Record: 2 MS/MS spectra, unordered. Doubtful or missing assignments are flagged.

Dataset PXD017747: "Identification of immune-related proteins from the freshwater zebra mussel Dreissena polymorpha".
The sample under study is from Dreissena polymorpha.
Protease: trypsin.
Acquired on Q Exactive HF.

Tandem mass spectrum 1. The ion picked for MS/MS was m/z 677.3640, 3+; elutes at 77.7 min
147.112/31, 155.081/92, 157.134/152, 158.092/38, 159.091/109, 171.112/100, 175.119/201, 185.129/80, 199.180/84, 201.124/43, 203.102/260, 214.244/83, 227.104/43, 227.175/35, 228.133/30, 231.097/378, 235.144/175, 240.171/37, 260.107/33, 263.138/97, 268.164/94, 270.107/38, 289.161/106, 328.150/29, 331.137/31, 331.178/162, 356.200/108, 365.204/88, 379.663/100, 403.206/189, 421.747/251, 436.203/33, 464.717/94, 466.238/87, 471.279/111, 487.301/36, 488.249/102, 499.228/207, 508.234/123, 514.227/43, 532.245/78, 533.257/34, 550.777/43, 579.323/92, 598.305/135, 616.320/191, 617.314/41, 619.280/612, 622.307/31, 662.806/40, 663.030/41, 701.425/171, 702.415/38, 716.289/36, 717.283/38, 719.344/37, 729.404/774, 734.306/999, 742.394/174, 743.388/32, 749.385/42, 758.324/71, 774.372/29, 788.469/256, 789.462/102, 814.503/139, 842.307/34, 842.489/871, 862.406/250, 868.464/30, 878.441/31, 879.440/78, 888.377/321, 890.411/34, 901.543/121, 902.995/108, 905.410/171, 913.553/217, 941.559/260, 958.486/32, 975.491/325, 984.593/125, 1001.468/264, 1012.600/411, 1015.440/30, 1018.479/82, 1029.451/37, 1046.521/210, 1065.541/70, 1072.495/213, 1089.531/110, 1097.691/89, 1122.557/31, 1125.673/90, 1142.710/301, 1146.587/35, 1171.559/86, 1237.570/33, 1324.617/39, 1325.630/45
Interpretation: RNPFTLLVALK(carb)DSENGGR, 90%
Elemental formula: C87H144N28O28; Calculated monoisotopic mass: 2029.0705 Da; Matched intensity: 55%; Backbone bonds with an ion: 12 of 17; Protein's organism: Dreissena polymorpha
Marked peaks: y7 = 734.31, b7 = 842.49, b6 = 729.40, y6 = 619.28, b9 = 1012.60, y8-17 = 888.38, y9-17 = 1001.47, b8 = 941.56, b7^2 = 421.75, y10-17 = 1072.50, y1 = 175.12, b5 = 616.32, y4 = 403.21, y8 = 905.41, internal AL-28 = 157.13, b5-18 = 598.31, a9 = 984.59, b8^2 = 471.28, y10 = 1089.53, b6-18^2 = 356.20, y3 = 289.16, internal VA = 171.11, b10 = 1125.67, b6^2 = 365.20, y11-17 = 1171.56, internal LL-28 = 199.18, y9 = 1018.48, internal AL = 185.13, y5 = 532.25, y1-17 = 158.09, y7-17 = 717.28, y7-18 = 716.29, internal LL = 227.18

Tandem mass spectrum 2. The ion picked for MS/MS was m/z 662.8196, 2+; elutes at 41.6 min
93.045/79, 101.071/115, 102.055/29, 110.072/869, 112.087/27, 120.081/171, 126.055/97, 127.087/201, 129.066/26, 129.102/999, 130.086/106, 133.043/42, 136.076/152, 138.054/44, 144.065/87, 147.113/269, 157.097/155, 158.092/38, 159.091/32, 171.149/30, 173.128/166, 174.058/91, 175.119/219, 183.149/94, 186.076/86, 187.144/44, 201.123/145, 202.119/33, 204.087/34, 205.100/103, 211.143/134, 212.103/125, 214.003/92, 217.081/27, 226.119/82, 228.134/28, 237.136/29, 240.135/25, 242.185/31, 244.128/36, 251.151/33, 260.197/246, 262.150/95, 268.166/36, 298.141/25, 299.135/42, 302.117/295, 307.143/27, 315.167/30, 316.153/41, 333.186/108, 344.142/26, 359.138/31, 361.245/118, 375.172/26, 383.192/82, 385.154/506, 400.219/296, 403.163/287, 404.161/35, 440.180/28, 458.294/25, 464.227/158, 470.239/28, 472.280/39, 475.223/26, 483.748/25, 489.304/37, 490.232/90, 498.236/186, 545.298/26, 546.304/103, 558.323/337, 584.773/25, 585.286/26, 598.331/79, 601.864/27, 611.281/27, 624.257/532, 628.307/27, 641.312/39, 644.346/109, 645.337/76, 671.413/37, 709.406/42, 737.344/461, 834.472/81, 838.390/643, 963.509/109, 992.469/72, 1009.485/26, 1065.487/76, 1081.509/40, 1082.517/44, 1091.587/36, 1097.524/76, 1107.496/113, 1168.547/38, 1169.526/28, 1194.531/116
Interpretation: (carb)-LSDKTIC(cam)MASR, 80% / LSDK(carb)TIC(cam)MASR, 10%
The peaks do not settle the modification site.
Protein's organism: Dreissena polymorpha
Marked peaks (first sequence): a1 = 129.10, y7 = 838.39, y5 = 624.26, y6 = 737.34, y1 = 175.12, y4 = 464.23, b1 = 157.10, y3 = 333.19, y2 = 262.15, b2-18 = 226.12, y9 isotope = 1082.52, Imm-C(cam) = 133.04, y9 = 1081.51, y1-17 = 158.09, y10 = 1168.55, b2 = 244.13, Imm-R-17 = 112.09, internal TIC(cam) = 375.17, y10^2 = 584.77, y8^2 = 483.75